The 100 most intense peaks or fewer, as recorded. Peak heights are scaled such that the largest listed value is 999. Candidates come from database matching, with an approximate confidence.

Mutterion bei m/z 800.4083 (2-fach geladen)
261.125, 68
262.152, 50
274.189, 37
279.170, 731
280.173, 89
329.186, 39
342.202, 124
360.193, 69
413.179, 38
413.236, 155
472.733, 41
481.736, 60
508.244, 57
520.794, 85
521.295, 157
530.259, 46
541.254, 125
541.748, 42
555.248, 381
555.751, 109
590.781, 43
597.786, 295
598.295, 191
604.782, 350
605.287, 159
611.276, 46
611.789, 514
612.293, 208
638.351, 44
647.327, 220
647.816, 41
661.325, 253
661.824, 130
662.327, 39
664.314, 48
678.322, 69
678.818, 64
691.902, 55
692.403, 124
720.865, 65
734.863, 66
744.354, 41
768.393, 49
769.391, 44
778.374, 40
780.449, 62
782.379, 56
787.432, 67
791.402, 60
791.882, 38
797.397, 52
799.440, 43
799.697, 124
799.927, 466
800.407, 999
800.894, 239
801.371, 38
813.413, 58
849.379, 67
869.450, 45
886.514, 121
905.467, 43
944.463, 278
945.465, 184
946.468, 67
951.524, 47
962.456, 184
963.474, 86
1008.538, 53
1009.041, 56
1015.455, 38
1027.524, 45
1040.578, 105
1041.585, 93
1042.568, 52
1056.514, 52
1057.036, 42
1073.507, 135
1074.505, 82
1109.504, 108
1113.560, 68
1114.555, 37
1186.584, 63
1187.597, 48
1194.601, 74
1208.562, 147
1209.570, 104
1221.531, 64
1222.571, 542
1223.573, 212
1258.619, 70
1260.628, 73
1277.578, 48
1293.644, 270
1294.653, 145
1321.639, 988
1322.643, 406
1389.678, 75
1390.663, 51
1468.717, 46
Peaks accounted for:
279.170  y2 +FL
638.351  y5 +PYV
1260.628  y10
1389.678  y11 +E
962.456  b8
481.736  b8^2
530.259  b9^2 +P
1222.571  b10 +Y
611.789  b10^2
1321.639  b11 +V
661.325  b11^2
1468.717  b12 +F
734.863  b12^2
944.463  b8-18
472.733  b8-18^2
1293.644  a11
791.402  precursor-18^2
791.882  precursor-17^2
800.407  precursor^2
261.125  int PY
360.193  int PYV
280.173  y2 isotope
612.293  b10^2 isotope
661.824  b11^2 isotope
662.327  b11^2 2nd isotope
945.465  b8-18 isotope
946.468  b8-18 2nd isotope
1223.573  b10 isotope
1294.653  a11 isotope
1322.643  b11 isotope
Candidate: LPESYRDTPYVFL, probability 99%
Molecular formula: C76H110N16O22; Precursor mass error: +2.5 ppm; Bonds covered: 7 of 12; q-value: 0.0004; Precursor neutral mass: 1598.802 Da; Termini: one end was not made by the enzyme; Order not fixed by the main ion series: L1-P2, S4-T8

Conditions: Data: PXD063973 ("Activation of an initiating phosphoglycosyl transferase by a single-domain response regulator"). The sample originates from Myxococcus xanthus DK 1622. Sample conditions: strain: DK1622 background; material: cells. Proteins were proteolysed with trypsin. Instrument used: Orbitrap Exploris 480. Fragmentation used: HCD.